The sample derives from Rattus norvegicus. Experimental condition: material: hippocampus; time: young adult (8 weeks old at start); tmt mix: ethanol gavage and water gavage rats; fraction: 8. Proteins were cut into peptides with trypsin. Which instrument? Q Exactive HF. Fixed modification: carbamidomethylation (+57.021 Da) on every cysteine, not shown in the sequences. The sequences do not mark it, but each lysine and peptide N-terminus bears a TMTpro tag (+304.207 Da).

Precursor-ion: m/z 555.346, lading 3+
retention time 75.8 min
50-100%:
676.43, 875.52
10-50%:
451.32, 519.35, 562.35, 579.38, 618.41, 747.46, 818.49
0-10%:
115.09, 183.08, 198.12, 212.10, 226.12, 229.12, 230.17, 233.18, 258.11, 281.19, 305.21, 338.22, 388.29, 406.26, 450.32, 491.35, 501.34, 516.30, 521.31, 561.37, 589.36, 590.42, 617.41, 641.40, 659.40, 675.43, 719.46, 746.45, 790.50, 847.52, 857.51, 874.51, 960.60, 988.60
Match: TLVEAGLPQK, probability 99%
Modified residues: only the fixed ones; Calculated monoisotopic mass: 1663.0166 Da; Intensity explained: 92%; Cleavages seen: 9 of 9; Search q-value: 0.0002; Measured neutral mass: 1663.016 Da
Peaks accounted for:
m/z 451.32: y1
m/z 579.38: y2
m/z 676.43: y3
m/z 406.26: b1
m/z 519.35: b2
m/z 618.41: b3
m/z 747.46: b4
m/z 818.49: b5
m/z 875.52: b6
m/z 988.60: b7
m/z 561.37: y2-H2O
m/z 562.35: y2-NH3
m/z 659.40: y3-NH3
m/z 501.34: b2-H2O
m/z 857.51: b6-H2O
m/z 491.35: a2
m/z 590.42: a3
m/z 719.46: a4
m/z 790.50: a5
m/z 847.52: a6
m/z 960.60: a7
m/z 198.12: int PQ-CO
m/z 226.12: int PQ
m/z 229.12: int VE
m/z 258.11: int EAG
m/z 305.21: cleaved tag